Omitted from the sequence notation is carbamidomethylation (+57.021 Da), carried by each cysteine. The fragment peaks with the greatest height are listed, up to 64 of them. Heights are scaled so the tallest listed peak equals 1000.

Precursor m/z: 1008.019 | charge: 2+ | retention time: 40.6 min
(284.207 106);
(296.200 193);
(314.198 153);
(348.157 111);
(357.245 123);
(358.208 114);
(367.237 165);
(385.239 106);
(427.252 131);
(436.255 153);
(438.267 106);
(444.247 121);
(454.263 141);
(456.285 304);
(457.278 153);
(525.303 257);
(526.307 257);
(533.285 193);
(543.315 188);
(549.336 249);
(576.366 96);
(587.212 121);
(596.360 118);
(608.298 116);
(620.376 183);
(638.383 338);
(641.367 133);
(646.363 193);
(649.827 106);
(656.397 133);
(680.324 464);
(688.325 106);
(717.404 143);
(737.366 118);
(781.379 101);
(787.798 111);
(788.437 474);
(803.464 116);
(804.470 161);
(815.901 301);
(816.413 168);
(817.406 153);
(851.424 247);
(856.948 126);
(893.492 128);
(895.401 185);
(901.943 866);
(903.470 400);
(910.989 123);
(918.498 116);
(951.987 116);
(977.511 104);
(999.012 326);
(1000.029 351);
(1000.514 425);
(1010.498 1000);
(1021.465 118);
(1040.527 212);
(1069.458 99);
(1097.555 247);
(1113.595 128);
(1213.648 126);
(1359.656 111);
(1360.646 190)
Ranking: {"IVTAASLFDGHDAAINIMR": "99%"}
Molecular formula: C88H143N25O27S
Theoretical neutral mass: 2014.0306 Da
Identified fragments:
- 296.200: b3-H2O
- 367.237: b4-H2O
- 385.239: b4
- 438.267: b5-H2O
- 456.285: b5
- 525.303: b6-H2O
- 533.285: y4
- 543.315: b6
- 638.383: b7-H2O
- 646.363: y5
- 649.827: b13++
- 656.397: b7
- 680.324: y12++
- 717.404: y6
- 788.437: y7
- 803.464: b8
- 815.901: y15++
- 851.424: y16++
- 901.943: y17++
- 903.470: y8
- 918.498: b9
- 999.012: precursor-H2O++
- 1040.527: y9
- 1097.555: y10
- 1359.656: y12

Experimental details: This one is from Flavobacterium sp. F52. Cultures harvested at mid-late growth, lysed by boiling in LDS buffer, single SDS-PAGE gel band excised, reduced/alkylated, trypsin digested; nanoLC-ESI-MS/MS on Orbitrap Fusion, 60 min gradient, 25 cm column; MaxQuant LFQ. Protein cleavage by trypsin. Mass spectrometer used: Orbitrap Fusion.